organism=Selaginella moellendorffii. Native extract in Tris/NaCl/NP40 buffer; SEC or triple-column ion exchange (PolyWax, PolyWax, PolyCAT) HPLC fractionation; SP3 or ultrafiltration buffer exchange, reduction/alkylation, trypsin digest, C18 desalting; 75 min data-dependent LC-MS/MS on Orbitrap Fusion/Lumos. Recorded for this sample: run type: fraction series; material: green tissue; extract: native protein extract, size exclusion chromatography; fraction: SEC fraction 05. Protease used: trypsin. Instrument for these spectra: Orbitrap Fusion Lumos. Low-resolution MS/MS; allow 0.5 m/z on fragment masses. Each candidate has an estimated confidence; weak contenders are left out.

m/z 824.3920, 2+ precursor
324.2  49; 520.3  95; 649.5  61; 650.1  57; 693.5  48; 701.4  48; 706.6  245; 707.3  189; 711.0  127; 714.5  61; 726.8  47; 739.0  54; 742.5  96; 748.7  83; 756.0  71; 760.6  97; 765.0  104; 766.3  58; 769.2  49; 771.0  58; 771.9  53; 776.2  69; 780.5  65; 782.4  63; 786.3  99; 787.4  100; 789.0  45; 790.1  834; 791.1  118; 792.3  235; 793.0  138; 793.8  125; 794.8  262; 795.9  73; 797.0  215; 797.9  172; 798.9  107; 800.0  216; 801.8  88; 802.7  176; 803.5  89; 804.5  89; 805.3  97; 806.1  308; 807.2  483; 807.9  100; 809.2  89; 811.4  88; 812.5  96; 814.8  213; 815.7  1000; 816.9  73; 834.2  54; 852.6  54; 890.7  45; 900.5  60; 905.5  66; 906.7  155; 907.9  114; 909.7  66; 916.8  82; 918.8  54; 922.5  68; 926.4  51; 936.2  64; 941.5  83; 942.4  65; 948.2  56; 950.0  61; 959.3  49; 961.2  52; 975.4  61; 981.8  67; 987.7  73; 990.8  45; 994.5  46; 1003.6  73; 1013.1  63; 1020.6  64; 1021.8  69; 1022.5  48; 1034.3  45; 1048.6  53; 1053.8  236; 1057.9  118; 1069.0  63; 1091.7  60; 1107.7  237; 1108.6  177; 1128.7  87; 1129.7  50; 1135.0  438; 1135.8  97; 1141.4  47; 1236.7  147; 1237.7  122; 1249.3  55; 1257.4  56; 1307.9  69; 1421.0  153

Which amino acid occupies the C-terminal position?
K, that is, lysine.

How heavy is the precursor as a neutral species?
1646.769 Da. Working: subtract the proton mass 1.00728 from the m/z, then multiply by 2.

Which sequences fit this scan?
  QVLAESNSLGEDEEK, probability 0.99

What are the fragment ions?
y4+ 520.3; y5+ +E 649.5; y6+ +G 706.6; y8+ +SL 906.7; y10+ +SN 1107.7; y11+ +E 1236.7; y12+ +A 1307.9; y13+ +L 1421.0; y14++ +V 760.6; b11+ 1128.7; y9-NH3+ 1003.6; b10-H2O+ 981.8; precursor-H2O++ 815.7; y8+ isotope 907.9; y10+ isotope 1108.6; b11+ isotope 1129.7; y11+ isotope 1237.7